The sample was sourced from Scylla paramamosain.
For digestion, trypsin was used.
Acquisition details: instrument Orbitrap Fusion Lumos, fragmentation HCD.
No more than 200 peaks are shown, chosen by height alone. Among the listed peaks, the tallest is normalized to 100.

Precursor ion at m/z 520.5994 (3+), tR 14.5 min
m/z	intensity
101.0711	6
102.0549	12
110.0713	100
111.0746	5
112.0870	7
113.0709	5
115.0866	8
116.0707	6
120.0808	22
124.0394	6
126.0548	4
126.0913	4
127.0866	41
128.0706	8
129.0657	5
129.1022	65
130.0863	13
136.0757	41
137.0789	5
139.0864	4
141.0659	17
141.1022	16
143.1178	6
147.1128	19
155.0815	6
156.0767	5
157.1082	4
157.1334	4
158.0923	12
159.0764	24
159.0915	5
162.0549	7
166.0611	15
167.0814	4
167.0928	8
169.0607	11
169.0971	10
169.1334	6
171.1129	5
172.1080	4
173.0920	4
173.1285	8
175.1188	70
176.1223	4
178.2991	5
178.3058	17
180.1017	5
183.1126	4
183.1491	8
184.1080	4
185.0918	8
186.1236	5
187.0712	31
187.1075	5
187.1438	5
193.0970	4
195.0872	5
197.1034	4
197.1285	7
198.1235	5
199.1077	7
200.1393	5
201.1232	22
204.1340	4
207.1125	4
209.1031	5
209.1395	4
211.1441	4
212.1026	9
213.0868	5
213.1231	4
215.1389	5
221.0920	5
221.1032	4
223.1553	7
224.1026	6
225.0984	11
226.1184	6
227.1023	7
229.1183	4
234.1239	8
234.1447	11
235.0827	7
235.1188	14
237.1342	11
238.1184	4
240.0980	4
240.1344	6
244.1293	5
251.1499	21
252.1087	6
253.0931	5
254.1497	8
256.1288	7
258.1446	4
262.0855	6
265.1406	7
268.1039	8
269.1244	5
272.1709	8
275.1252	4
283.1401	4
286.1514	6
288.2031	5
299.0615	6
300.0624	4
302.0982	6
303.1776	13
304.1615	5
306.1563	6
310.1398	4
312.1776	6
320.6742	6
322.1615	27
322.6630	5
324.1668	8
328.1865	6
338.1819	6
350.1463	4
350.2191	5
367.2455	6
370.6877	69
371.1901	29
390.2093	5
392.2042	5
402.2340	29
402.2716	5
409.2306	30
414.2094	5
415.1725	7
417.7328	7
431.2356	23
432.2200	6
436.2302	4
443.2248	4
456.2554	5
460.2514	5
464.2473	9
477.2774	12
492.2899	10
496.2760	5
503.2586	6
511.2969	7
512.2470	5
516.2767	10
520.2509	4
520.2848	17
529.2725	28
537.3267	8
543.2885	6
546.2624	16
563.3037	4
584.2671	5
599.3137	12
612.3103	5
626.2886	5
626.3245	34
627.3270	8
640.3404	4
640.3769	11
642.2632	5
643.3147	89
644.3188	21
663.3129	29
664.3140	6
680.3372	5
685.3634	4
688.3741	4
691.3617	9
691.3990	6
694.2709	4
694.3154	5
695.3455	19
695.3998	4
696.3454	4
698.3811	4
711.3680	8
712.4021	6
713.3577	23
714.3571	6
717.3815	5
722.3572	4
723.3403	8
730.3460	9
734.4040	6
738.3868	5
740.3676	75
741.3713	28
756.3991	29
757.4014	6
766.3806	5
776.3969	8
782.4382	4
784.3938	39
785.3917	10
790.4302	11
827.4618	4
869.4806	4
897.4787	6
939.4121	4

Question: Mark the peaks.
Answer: b3-H2O++ (175.1188), y1-H2O (129.1022), b8 (784.3938), b6 (626.3245), a8 (756.3991), y4 (402.2340), y6 (663.3129), b7 (713.3577), y1 (147.1128), b7-H2O (695.3455), y1-NH3 (130.0863), y6-CH4SO (599.3137), b2-NH3 (237.1342), y2 (234.1447), b8 iso1 (785.3917), y5 (516.2767), b6 iso1 (627.3270), y7 (776.3969), int PAS (256.1288), imm. R-NH3 (112.0870), b5 (511.2969), a8 iso1 (757.4014), b3 (367.2455), b7 iso1 (714.3571), b9 (897.4787), y7-CH4SO (712.4021), int ISG-H2O (240.1344), y6 iso1 (664.3140), b8-H2O (766.3806), b3-NH3 (350.2191), a7 (685.3634), int NPA (283.1401), int PAS-H2O (238.1184), b7-H2O iso1 (696.3454), a9 (869.4806), int ISG (258.1446)

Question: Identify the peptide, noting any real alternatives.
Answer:
* RPISGDSAIM[+15.9949]NPASK	99%

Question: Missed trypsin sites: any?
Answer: Zero.

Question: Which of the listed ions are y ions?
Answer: y1, y2, y4, y5, y6 and y7.

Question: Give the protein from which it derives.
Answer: Clathrin heavy chain (O3P69_010725, A0AAW0TFG8), residues 70 to 84.

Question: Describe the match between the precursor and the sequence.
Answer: Compared with the calculated m/z (520.5997), the error amounts to -0.6 ppm.